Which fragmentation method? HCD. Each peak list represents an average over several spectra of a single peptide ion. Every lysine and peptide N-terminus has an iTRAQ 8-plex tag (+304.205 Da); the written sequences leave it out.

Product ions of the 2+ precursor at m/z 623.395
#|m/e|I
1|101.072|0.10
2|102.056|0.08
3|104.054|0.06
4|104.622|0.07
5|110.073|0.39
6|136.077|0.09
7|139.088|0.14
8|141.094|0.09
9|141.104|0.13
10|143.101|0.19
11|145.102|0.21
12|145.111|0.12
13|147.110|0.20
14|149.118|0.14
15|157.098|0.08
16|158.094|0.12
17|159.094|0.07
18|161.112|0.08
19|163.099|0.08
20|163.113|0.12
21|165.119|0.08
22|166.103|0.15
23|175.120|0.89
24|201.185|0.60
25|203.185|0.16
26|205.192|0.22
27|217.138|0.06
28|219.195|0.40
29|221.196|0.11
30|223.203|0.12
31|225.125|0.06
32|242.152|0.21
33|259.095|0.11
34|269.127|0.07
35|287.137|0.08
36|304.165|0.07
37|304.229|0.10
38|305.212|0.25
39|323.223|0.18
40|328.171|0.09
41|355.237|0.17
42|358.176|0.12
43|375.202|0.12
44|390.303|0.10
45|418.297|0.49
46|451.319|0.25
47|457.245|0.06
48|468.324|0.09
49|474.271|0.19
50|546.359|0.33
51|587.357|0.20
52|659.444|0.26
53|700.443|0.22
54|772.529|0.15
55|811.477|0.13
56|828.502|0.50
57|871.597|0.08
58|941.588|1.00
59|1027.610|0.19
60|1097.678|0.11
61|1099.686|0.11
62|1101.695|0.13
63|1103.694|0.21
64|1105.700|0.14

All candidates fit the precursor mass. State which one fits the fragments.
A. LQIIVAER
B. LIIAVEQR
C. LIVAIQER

LQIIVAER, candidate A. Matched b and y ion counts: 12 for A, 3 for B and 4 for C.

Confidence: secure, 99%
Fragment ions:
175.120 y1
828.502 y7
418.297 b1
546.359 b2
659.444 b3
305.212 tag ion
700.443 y6
587.357 y5
474.271 y4
355.237 int. QII
772.529 b4
811.477 y7-17
158.094 y1-17
375.202 y3
358.176 y3-17
101.072 Imm-Q
390.303 a1
287.137 y2-17
871.597 b5
102.056 Imm-E
304.165 y2
457.245 y4-17